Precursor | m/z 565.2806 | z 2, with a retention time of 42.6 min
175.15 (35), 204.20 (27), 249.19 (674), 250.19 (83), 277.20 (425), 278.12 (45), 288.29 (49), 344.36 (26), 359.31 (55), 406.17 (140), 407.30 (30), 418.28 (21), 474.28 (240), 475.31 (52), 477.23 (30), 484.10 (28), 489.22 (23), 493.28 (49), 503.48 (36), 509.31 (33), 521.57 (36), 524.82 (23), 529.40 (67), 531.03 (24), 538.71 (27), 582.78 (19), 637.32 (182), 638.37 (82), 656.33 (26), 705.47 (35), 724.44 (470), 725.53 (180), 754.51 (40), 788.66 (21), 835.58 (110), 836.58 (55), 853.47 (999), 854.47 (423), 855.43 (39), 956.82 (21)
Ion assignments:
  853.47 y7
  249.19 a2
  724.44 y6
  277.20 b2
  854.47 y7 M+1
  474.28 y4
  637.32 y5
  725.53 y6 M+1
  406.17 b3
  835.58 y7-H2O
  836.58 y7-H2O M+1
  359.31 y3
  288.29 y2
  493.28 b4
  175.15 y1
  407.30 b3 M+1
  656.33 b5
Best hit: YLESYDAIR, 0.99
Modified residues: none
Bond coverage: 7 of 8
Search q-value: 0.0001
Precursor neutral mass: 1128.547 Da
Order not fixed by the main ion series: Y1-L2

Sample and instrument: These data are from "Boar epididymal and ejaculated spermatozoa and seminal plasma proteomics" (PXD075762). Species of origin: Sus scrofa domesticus. The sample: strain: Pietrain; material: epididymal spermatozoa; health: mature fertile; fraction: gel band 14; extract: SDS extraction, SDS-PAGE in-gel tryptic digest. Cleaved with trypsin. Tandem mass spectra were obtained on LTQ Orbitrap Velos by means of CID fragmentation. MS2 resolution: low (0.5 m/z tolerance).